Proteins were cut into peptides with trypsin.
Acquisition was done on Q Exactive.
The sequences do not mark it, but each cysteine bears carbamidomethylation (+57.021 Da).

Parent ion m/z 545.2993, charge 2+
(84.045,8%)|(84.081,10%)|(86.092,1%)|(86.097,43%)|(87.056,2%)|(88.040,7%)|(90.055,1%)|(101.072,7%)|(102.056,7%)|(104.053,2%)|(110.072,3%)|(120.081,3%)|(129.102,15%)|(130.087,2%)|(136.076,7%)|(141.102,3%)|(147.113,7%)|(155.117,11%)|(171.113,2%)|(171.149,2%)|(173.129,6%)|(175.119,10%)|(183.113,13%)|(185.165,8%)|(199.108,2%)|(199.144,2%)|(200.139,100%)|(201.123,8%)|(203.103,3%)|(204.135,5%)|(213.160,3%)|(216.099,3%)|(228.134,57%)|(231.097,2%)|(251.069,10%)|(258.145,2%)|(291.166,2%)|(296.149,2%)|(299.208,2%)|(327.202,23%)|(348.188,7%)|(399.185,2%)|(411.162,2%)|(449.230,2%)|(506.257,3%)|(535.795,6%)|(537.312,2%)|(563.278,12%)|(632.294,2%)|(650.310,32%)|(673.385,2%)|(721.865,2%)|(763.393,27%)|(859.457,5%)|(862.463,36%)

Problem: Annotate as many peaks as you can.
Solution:
- y1+ +K, 147.113
- y2+ +G, 204.135
- y3+ +S, 291.166
- y4+ +G, 348.188
- y5+ +T, 449.230
- y6+ +G, 506.257
- y7+ +G, 563.278
- y8+ +S, 650.310
- y9+ +I, 763.393
- y10+ +V, 862.463
- b2+ +NI, 228.134
- b3+ +V, 327.202
- y1-H2O+, 129.102
- y1-NH3+, 130.087
- y8-H2O+, 632.294
- a1+, 87.056
- a2+, 200.139
- a3+, 299.208
- IS-CO internal, 173.129
- IS-H2O internal, 183.113
- IV-CO internal, 185.165
- IS internal, 201.123
- IV internal, 213.160
- GGT internal, 216.099
- ISG internal, 258.145
- imm(K-NH3), 84.081
- imm(L/I), 86.097

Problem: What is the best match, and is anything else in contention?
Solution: NIVISGGTGSGK [0.99]

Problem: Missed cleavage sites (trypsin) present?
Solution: No site was missed.